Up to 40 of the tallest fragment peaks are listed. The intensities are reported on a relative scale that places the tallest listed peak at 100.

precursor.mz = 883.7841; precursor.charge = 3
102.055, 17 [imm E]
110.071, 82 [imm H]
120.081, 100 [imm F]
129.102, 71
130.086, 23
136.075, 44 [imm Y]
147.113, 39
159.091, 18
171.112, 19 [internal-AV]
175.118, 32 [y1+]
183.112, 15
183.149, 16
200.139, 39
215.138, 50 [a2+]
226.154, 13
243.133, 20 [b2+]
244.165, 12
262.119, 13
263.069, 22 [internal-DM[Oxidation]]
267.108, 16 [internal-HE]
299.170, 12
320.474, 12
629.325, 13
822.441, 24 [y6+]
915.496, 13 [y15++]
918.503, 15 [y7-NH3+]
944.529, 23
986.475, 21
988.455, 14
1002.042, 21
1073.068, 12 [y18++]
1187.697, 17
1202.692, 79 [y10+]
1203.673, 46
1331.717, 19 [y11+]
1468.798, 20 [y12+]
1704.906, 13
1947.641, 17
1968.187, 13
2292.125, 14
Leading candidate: IEDM[Oxidation]AMLTFLHEPAVLYNLKER
Confidence in the match: 0.80
Other possibilities: IEDMAM[Oxidation]LTFLHEPAVLYNLKER (prob. 0.10)
These differ only in where the modification sits.
Observed mass: 2648.330 Da

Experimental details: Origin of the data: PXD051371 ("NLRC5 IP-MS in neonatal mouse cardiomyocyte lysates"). Derived from Mus musculus. Enzyme used for proteolysis: trypsin. Instrument: Q Exactive HF (fragmentation by HCD).